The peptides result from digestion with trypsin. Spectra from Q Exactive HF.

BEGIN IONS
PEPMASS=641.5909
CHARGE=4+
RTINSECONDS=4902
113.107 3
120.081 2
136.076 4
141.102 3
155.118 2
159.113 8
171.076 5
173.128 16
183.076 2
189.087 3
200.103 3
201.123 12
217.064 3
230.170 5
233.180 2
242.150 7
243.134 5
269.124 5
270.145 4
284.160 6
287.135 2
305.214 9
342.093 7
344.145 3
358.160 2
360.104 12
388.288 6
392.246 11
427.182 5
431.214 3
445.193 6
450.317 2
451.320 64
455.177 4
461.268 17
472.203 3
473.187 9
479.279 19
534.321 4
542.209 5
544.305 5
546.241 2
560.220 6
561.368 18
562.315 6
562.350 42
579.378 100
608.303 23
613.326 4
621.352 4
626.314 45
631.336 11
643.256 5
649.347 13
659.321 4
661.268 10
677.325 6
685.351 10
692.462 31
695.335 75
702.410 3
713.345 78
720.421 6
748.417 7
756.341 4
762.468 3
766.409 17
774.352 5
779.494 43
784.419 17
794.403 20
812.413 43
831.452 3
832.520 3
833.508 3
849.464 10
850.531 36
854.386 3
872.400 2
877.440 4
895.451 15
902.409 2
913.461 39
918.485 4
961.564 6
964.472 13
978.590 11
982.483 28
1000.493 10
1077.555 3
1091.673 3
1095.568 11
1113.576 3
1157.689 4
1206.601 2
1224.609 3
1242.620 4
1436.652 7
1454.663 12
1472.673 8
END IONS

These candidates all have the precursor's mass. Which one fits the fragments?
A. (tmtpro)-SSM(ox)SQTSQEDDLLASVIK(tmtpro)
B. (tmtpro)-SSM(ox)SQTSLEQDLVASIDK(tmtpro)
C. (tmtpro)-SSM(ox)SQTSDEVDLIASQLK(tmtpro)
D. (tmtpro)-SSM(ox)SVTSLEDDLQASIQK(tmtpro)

Candidate D: (tmtpro)-SSM(ox)SVTSLEDDLQASIQK(tmtpro).

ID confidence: 99%
Identified fragments: int TS-H2O (171.076), int VT-CO (173.128), int TS (189.087), int QA (200.103), int VT (201.123), int LQ (242.150), int LE (243.134), int QAS-H2O (269.124), int QAS (287.135), cleaved tag (305.214), int EDD-H2O (342.093), int DDL (344.145), int LED (358.160), int EDD (360.104), b_1 (392.246), int TSLE (431.214), int SLED (445.193), y_1 (451.320), b_2-H2O (461.268), int DDLQ (472.203), int LEDD (473.187), b_2 (479.279), y_2-H2O (561.368), b_3-CH4SO (562.315), y_2-NH3 (562.350), y_2 (579.378), b_3-H2O (608.303), b_3 (626.314), b_4-CH4SO (649.347), a_4 (685.351), y_3 (692.462), b_4-H2O (695.335), b_4 (713.345), b_5-CH4SO (748.417), y_4-NH3 (762.468), y_4 (779.494), a_5 (784.419), b_5-H2O (794.403), b_5 (812.413), y_5-H2O (832.520), y_5-NH3 (833.508), b_6-CH4SO (849.464), y_5 (850.531), b_6-H2O (895.451), b_6 (913.461), y_6-NH3 (961.564), y_6 (978.590), b_7-H2O (982.483), b_7 (1000.493), y_17-H2O(2+) (1077.555), y_7 (1091.673), b_8-H2O (1095.568), b_8 (1113.576), b_9-H2O (1224.609), b_9 (1242.620), b_11-H2O (1454.663), b_11 (1472.673)